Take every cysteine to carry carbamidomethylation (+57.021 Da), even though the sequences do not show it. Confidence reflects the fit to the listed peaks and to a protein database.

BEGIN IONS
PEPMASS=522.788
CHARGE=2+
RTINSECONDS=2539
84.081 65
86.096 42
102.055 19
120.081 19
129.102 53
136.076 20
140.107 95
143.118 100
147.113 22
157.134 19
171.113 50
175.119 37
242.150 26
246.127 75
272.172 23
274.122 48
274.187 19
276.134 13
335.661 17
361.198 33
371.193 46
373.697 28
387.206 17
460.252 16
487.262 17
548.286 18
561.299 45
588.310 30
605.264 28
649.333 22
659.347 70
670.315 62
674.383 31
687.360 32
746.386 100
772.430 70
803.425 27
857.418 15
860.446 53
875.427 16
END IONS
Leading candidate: K(+56.03)GEITGEVR
Confidence in the match: about even, 60%
Lower-ranked matches: K(+56.03)GELTGEVR [less likely, 20%]; (+56.03)-KGEITGEVR [less likely, 10%]
Precursor neutral mass: 1043.561 Da
Identified fragments (best match): 860.446 is y8 | 371.193 is b3 | 561.299 is y5 | 86.096 is immonium L/I | 175.119 is y1 | 674.383 is y6 | 803.425 is y7 | 242.150 is b2 | 102.055 is immonium E | 274.187 is y2 | 157.134 is a1 | 460.252 is y4

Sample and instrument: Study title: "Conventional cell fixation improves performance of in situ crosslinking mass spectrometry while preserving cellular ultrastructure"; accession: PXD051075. Species listed for the study: Escherichia coli and Homo sapiens. Recorded for this sample: strain: A549; material: cells; treatment: no fixation; dose: 1 mM labeling reagent; time: 30 min labeling; medium: Ham's F-12K with 10% FBS. The proteins were cleaved with trypsin. Acquired on Orbitrap Eclipse with HCD.